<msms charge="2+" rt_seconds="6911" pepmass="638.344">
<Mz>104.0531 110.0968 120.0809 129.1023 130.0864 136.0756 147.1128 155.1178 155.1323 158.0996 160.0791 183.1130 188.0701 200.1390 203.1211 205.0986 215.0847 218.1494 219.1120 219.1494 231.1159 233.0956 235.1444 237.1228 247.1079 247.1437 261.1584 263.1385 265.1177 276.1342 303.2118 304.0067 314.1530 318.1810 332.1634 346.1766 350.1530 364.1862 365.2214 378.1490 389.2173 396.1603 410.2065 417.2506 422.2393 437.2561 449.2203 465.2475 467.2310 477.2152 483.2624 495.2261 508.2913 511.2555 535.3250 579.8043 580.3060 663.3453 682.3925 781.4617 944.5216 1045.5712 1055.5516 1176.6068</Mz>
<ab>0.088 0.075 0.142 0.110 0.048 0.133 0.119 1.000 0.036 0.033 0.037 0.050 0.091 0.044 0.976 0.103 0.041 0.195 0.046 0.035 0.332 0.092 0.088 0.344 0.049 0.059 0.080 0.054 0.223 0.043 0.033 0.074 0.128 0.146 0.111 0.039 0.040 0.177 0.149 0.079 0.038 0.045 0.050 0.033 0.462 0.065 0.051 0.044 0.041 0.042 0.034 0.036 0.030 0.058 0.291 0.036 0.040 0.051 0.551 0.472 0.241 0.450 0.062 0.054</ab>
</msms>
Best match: VMTYVFLGFAK (99%)
PTMs: none | Elemental formula: C63H94N12O14S | Matched intensity: 80% | From protein: Oligoendopeptidase (pepF, A0AAI8QGY9) | Protein's organism: Helicobacter cinaedi | Neutral mass: 1274.673 Da
Matched peaks: 147.1128 (y1); 218.1494 (y2); 365.2214 (y3); 422.2393 (y4); 535.3250 (y5); 682.3925 (y6); 781.4617 (y7); 944.5216 (y8); 1045.5712 (y9); 1176.6068 (y10); 231.1159 (b2); 332.1634 (b3); 495.2261 (b4); 129.1023 (y1-H2O); 130.0864 (y1-NH3); 200.1390 (y2-H2O); 579.8043 (y10-H2O++); 314.1530 (b3-H2O); 477.2152 (b4-H2O); 203.1211 (a2); 467.2310 (a4); 205.0986 (internal GF); 215.0847 (internal MT-H2O); 219.1120 (internal FA); 219.1494 (internal VF-CO); 233.0956 (internal MT); 235.1444 (internal YV-CO); 237.1228 (internal TY-CO); 247.1079 (internal TY-H2O); 247.1437 (internal VF); 261.1584 (internal FL); 263.1385 (internal YV); 265.1177 (internal TY); 276.1342 (internal GFA); 318.1810 (internal FLG); 346.1766 (internal TYV-H2O); 364.1862 (internal TYV); 378.1490 (internal MTY-H2O); 389.2173 (internal LGFA); 396.1603 (internal MTY); 410.2065 (internal YVF); 417.2506 (internal VFLG); 465.2475 (internal FLGF); 511.2555 (internal TYVF); 104.0531 (imm M); 120.0809 (imm F); 136.0756 (imm Y); 580.3060 (y10-H2O++ 13C)

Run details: This one is from Helicobacter cinaedi CCUG 18818 = ATCC BAA-847. Sample conditions: strain: ATCC BAA-847. Digestion of the proteins employed trypsin. Spectrometer: Q Exactive HF.